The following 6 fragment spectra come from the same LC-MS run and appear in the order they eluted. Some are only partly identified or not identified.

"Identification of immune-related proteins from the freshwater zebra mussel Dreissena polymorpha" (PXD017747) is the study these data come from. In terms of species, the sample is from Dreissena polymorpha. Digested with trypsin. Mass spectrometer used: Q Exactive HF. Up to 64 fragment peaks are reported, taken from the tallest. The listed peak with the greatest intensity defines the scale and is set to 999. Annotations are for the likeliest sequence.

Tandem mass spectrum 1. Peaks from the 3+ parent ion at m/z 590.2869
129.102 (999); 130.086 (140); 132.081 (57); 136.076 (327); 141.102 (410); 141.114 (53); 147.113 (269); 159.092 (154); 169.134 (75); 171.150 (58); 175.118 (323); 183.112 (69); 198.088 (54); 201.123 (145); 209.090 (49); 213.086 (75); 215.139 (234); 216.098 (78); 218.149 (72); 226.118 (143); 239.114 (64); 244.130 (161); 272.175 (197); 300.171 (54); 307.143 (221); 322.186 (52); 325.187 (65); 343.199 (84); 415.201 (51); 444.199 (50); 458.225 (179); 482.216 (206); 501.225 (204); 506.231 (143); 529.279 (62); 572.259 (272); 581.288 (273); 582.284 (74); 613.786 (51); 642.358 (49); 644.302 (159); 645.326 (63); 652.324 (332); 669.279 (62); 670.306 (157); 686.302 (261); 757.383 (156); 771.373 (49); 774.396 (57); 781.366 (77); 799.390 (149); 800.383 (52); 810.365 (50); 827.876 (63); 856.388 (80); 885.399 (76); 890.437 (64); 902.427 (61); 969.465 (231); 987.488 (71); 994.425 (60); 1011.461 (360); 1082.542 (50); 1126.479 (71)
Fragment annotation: 129.102 y1-H2O; 130.086 y1-NH3; 147.113 y1; 159.092 Imm-W; 272.175 a2; 300.171 b2; 307.143 y2; 343.199 int(DKV); 415.201 b3; 444.199 y3; 458.225 int(DKVD); 501.225 y4; 506.231 y9++; 529.279 int(WDKV); 572.259 y5; 642.358 b5; 669.279 y6-NH3; 686.302 y6; 757.383 b6; 799.390 y7; 827.876 y14++; 969.465 b8; 994.425 y9-NH3; 1011.461 y9; 1082.542 b9; 1126.479 y10
Assignment: IWDKVDPDLNAGHC[Carbamidomethyl]K with an M+1 precursor
Certainty: 0.99
PTMs: carbamidomethylation on C14
Formula: C77H118N22O24S
Bond coverage: 12 of 14
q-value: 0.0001

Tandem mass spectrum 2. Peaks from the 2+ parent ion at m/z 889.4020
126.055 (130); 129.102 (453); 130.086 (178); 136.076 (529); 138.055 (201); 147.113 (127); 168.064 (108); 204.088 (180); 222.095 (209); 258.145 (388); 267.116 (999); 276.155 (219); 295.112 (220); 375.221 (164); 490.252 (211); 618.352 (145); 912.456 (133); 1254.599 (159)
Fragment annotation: 129.102 y1-H2O; 130.086 y1-NH3; 136.076 Imm-Y; 147.113 y1; 258.145 y2-H2O; 267.116 a2; 276.155 y2; 295.112 b2; 375.221 y3; 490.252 y4; 618.352 y5; 912.456 y7; 1254.599 y10
Assignment: MYNNNDLYMKDVEK with an M+1 precursor
Certainty: 0.98
PTMs: none
Formula: C76H117N19O26S2
Bond coverage: 8 of 13
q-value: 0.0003

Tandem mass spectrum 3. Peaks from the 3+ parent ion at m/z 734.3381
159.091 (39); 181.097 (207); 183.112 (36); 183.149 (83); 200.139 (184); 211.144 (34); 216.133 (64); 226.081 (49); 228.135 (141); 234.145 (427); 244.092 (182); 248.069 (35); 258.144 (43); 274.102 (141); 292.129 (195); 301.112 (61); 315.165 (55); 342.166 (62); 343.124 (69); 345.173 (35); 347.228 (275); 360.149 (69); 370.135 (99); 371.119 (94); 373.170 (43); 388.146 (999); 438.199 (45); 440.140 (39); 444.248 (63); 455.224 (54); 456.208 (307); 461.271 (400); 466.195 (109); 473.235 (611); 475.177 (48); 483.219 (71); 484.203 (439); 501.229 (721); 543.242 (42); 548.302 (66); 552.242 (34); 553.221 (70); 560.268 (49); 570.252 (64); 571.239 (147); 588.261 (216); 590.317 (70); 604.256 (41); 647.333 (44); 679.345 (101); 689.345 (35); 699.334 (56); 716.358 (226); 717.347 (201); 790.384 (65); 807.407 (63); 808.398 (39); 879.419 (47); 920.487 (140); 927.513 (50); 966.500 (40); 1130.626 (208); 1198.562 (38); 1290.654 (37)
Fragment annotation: 216.133 y2-H2O; 234.145 y2; 292.129 b2; 345.173 y3-H2O; 548.302 y4; 679.345 y5; 689.345 y11++; 790.384 y6-NH3; 807.407 y6; 920.487 y7; 1130.626 y9; 1290.654 y10
Assignment: YQLGSDC[Carbamidomethyl]SC[Carbamidomethyl]PILQMK[Carbamidomethyl]ESK
Certainty: 0.70
Lower-ranked matches: YQLGSDC[Carbamidomethyl]SC[Carbamidomethyl]PILQMKE[Carbamidomethyl]SK - 0.05
The fragments leave the site open.

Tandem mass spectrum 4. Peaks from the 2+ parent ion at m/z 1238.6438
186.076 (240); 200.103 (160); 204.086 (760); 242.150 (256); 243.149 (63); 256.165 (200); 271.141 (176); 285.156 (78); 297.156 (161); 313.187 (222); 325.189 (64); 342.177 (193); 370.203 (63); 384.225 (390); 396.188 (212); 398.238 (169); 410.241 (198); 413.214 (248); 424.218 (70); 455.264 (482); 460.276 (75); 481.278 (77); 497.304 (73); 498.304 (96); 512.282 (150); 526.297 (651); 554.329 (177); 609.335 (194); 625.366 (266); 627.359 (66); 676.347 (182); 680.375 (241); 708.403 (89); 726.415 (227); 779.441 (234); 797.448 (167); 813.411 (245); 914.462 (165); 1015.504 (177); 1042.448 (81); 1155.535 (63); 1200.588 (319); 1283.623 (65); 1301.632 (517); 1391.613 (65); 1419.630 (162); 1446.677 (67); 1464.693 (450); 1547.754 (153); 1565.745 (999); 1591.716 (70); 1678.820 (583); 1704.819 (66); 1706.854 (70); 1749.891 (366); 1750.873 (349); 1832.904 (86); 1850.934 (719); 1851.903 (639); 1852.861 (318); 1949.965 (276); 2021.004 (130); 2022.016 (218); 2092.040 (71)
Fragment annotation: 200.103 int(QA); 242.150 int(IQ); 256.165 b3; 271.141 int(QAA); 313.187 int(AIQ); 384.225 b4; 455.264 b5; 460.276 y4; 498.304 a6; 526.297 b6; 625.366 b7; 676.347 y6; 708.403 b8-H2O; 726.415 b8; 779.441 b9-H2O; 797.448 b9; 813.411 y7; 914.462 y8; 1015.504 y9; 1200.588 y11; 1283.623 y12-H2O; 1301.632 y12; 1446.677 y13-H2O; 1464.693 y13; 1547.754 y14-H2O; 1565.745 y14; 1678.820 y15; 1749.891 y16; 1832.904 y17-H2O; 1850.934 y17; 1949.965 y18; 2021.004 y19; 2022.016 y19 M+1; 2092.040 y20
Assignment: AAIQAAVTAITYTGQTTHTDEAIK with an M+1 precursor
Certainty: 0.99
PTMs: none
Formula: C107H175N29O38
Bond coverage: 16 of 23
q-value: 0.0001

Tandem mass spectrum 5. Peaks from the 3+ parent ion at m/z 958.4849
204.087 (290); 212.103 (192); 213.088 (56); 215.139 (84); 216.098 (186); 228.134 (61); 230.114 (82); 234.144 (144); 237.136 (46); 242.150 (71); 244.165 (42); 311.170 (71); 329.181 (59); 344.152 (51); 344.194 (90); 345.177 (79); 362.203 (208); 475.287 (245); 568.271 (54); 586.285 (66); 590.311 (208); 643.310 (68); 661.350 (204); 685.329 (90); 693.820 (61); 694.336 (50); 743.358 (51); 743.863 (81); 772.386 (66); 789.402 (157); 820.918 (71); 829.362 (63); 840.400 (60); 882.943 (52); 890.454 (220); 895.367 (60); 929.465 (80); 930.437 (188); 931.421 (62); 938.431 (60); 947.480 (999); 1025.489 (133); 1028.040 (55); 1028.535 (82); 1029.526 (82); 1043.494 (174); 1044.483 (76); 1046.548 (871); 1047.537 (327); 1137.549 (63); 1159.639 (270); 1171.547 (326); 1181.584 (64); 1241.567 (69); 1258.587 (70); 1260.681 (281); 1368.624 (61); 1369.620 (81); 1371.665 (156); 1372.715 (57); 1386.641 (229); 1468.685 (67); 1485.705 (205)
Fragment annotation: 212.103 int(TQ-H2O); 215.139 int(TL); 216.098 int(QS); 228.134 int(QV); 230.114 int(TQ); 234.144 y2; 242.150 int(LQ); 311.170 int(LQS-H2O); 329.181 int(LQS); 344.194 y3-H2O; 345.177 y3-NH3; 362.203 y3; 475.287 y4; 586.285 b10++; 590.311 y5; 661.350 y6; 693.820 b12++; 743.358 b13++; 743.863 b13++ M+1; 772.386 y7-NH3; 789.402 y7; 829.362 b7; 890.454 y8; 929.465 y9-H2O; 947.480 y9; 1025.489 b9-H2O; 1028.535 y10-H2O; 1029.526 y10-NH3; 1043.494 b9; 1046.548 y10; 1159.639 y11; 1171.547 b10; 1241.567 b11-NH3; 1258.587 b11; 1260.681 y12; 1368.624 b12-H2O; 1369.620 b12-NH3; 1386.641 b12; 1468.685 b13-NH3; 1485.705 b13
Assignment: STQNNFHTLQSQVQTLVGTQADLQSK
Certainty: 0.75

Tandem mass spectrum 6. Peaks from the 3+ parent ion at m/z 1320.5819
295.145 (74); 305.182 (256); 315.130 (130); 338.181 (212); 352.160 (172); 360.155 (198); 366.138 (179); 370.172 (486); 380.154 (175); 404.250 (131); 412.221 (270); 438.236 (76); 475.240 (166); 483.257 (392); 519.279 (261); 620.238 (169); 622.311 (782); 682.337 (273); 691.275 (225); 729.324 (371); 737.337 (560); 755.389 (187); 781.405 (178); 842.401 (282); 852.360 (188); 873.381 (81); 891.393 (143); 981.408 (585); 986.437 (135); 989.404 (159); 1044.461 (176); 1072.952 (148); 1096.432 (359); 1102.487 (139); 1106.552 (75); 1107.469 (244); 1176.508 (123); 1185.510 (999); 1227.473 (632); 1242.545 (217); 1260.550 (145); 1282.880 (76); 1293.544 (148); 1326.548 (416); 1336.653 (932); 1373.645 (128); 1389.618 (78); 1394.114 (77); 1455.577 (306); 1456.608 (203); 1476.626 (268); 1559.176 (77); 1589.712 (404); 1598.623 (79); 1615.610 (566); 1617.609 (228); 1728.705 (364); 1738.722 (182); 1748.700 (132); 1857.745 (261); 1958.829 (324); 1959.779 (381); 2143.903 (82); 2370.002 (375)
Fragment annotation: 338.181 y2; 360.155 int(PFD); 370.172 int(PGTN); 412.221 int(PEGK); 475.240 y3; 483.257 b5; 620.238 int(PFDME); 622.311 y4; 691.275 int(PFDMEA); 737.337 y5; 842.401 b8; 852.360 y6; 981.408 y7; 1096.432 y8; 1102.487 b10; 1176.508 y19-H2O++; 1185.510 y19++; 1227.473 y9; 1242.545 b12-H2O; 1260.550 b12; 1293.544 y21++; 1326.548 y10; 1373.645 b13; 1455.577 y11; 1559.176 y26++; 1589.712 b15; 1615.610 y12; 1728.705 y13; 1738.722 y29++; 1857.745 y14; 2143.903 y17; 2370.002 y19
Assignment: IPGTNPFDMEASITDPEGKTELC[Carbamidomethyl]EVMDEDDFHYR with an M+1 precursor
Certainty: 0.99
PTMs: carbamidomethylation on C23
Formula: C169H252N42O62S3
Bond coverage: 20 of 33
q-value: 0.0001